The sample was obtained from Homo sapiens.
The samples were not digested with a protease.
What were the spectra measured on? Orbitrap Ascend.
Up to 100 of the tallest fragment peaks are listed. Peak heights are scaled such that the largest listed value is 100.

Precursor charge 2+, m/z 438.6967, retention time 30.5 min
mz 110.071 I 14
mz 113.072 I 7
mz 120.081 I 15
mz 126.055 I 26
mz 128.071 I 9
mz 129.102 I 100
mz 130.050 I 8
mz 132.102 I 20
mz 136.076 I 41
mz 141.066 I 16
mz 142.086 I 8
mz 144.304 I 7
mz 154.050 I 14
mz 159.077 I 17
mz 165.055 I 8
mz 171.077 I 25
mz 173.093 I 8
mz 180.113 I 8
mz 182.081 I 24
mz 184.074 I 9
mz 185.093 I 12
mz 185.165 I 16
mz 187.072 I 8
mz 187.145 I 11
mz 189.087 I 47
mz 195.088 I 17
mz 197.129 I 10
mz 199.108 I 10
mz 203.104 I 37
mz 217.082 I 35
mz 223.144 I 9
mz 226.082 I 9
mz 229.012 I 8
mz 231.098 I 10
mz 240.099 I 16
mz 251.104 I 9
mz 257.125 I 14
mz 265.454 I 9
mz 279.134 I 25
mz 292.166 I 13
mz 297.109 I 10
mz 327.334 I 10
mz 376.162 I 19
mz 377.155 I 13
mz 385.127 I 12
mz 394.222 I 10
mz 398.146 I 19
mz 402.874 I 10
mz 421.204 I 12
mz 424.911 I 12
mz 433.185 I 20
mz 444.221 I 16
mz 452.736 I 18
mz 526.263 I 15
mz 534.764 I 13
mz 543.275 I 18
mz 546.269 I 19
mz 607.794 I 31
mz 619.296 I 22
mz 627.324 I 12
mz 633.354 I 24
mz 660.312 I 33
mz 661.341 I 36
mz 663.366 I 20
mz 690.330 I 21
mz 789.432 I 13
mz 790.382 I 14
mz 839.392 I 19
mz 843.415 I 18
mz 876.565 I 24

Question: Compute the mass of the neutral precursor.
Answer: 875.379 Da, from (m/z − 1.00728) × 2.

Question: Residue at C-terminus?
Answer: It is tyrosine (Y).

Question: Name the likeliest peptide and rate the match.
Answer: SENLGHGY, near certain

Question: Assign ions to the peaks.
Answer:
| m/z | ion |
|---|---|
| 182.08 | y1+ |
| 376.16 | y3+ |
| 433.19 | y4+ |
| 546.27 | y5+ |
| 660.31 | y6+ |
| 217.08 | b2+ |
| 189.09 | a2+ |
| 110.07 | immonium H |
| 136.08 | immonium Y |

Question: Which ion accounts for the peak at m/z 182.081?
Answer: The ion at m/z 182.081 is y1+, corresponding to the last residue (Y), charge 1+.